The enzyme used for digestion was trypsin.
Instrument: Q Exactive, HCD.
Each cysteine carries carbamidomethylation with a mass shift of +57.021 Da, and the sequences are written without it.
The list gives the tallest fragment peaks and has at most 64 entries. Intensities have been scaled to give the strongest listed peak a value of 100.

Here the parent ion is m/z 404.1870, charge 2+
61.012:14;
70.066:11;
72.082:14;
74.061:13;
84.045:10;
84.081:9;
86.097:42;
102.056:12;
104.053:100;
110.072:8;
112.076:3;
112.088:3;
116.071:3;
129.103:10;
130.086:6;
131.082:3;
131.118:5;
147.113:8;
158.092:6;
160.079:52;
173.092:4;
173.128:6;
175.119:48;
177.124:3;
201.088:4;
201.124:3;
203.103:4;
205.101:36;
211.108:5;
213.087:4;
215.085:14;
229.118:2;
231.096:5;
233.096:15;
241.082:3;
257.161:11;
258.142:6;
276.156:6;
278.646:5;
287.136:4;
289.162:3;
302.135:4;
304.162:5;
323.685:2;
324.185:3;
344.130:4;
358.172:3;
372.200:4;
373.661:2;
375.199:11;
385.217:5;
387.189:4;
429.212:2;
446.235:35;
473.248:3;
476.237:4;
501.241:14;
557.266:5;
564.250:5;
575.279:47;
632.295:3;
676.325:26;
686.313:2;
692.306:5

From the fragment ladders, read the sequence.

Precursor record: m/z 404.1870 | charge 2+ | neutral mass 806.359 Da.

y ions read from the C-terminal end; the starting point is water plus a proton (19.018):
y1 175.119: +156.101 = R
y2 304.162: +129.043 = E
y3 375.199: +71.037 = A
y4 446.235: +71.036 = A
y5 575.279: +129.044 = E
y6 676.325: +101.046 = T
What remains between the final y ion and the whole peptide (MH+)? 131.04 = M

Matched to MTEAAER, 806.359 Da calc.

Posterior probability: 99%
Fragment assignments:
74.061  immonium T
84.045  immonium E-H2O
102.056  immonium E
104.053  immonium M
112.088  immonium R-NH3
158.092  y1-NH3
173.092  int EA-CO
175.119  y1
201.088  int EA
203.103  int TE-CO
205.101  a2
213.087  int TE-H2O
215.085  b2-H2O
231.096  int TE
233.096  b2
287.136  y2-NH3
302.135  int TEA
304.162  y2
344.130  b3-H2O
358.172  y3-NH3
375.199  y3
429.212  y4-NH3
446.235  y4
557.266  y5-H2O
575.279  y5
676.325  y6